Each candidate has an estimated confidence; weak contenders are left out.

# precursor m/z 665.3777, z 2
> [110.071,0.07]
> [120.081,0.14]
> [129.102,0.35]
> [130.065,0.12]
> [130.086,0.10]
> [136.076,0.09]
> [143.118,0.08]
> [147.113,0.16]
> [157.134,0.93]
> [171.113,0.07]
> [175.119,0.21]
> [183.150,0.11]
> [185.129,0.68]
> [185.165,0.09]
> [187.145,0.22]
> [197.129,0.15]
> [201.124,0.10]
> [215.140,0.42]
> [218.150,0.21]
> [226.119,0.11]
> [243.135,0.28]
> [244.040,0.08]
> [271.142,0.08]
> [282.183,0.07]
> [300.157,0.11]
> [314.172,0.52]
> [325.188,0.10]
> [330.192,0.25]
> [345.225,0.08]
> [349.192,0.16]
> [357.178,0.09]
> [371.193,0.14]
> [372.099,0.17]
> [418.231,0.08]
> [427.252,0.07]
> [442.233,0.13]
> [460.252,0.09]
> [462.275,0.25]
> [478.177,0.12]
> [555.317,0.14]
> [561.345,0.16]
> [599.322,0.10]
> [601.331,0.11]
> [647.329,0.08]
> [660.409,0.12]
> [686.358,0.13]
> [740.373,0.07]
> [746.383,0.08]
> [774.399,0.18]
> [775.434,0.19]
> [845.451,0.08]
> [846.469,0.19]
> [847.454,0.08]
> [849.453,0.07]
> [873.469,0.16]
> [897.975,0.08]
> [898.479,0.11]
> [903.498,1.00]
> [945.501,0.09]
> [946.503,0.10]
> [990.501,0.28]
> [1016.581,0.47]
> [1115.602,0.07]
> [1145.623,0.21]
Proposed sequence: ALEIGADVVLMAK
Reliability: 99%
Chemical formula: C59H104N14O18S
Share of listed intensity explained: 60%
From protein: Uridylate kinase (pyrH, P9WHK5)
Location: 173-185
Taxon: Mycobacterium tuberculosis
Annotation:
ion	m/z
y9	903.498
a2	157.134
b2	185.129
b3	314.172
y10	1016.581
int(LE-CO)	215.140
y1-H2O	129.102
int(LE)	243.135
y4	462.275
y11	1145.623
y2	218.150
y8	846.469
y7	775.434
y1	147.113
y3	349.192
y5	561.345
b6	555.317
y6	660.409
y1-NH3	130.086
y2-NH3	201.124
int(IGAD)	357.178
int(IG-CO)	143.118
b4	427.252
int(IG)	171.113
Probable second peptide in the scan: ADIALVVADAGWK (2+, m/z 664.87): b3 300.157, b4 371.193, y7 746.383, y8 845.451

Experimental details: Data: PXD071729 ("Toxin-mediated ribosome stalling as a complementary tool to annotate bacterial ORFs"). This one is from Mycobacterium tuberculosis H37Rv. Digestion protease: trypsin. Instrument for these spectra: Orbitrap Eclipse.